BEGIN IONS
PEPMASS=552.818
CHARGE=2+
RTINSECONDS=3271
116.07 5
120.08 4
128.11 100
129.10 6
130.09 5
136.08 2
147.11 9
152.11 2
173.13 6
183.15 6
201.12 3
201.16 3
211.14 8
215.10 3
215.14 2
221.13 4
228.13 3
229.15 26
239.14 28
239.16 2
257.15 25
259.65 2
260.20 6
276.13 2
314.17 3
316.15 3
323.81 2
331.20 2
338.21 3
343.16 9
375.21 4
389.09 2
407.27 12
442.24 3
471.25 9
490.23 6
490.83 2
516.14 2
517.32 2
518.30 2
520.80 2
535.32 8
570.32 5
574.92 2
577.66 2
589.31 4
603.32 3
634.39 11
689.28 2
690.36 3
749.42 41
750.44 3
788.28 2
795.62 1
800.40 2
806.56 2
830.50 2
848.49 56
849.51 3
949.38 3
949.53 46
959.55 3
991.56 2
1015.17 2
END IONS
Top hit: [+42.0106]-LTVDVQFLK, probability 99%
Molecular formula: C52H85N11O15
Protein's organism: Homo sapiens
Observed mass: 1103.621 Da
Assigned peaks: imm F at 120.08, a1 at 128.11, y1-H2O at 129.10, y1-NH3 at 130.09, y1 at 147.11, int(TV-CO) at 173.13, int(TV) at 201.12, int(VD) at 215.10, int(VQ) at 228.13, a2 at 229.15, b2-H2O at 239.14, b2 at 257.15, y4-NH3²⁺ at 259.65, y2 at 260.20, int(QF) at 276.13, int(VDV) at 314.17, int(TVD) at 316.15, b3-H2O at 338.21, int(DVQ) at 343.16, int(VQF) at 375.21, y3 at 407.27, b4 at 471.25, int(DVQF) at 490.23, y4-H2O at 517.32, y4-NH3 at 518.30, y4 at 535.32, y5 at 634.39, y6 at 749.42, y7 at 848.49, y8 at 949.53

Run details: Biological source: Homo sapiens. Enzyme used for proteolysis: trypsin. Precursor fragmentation: HCD.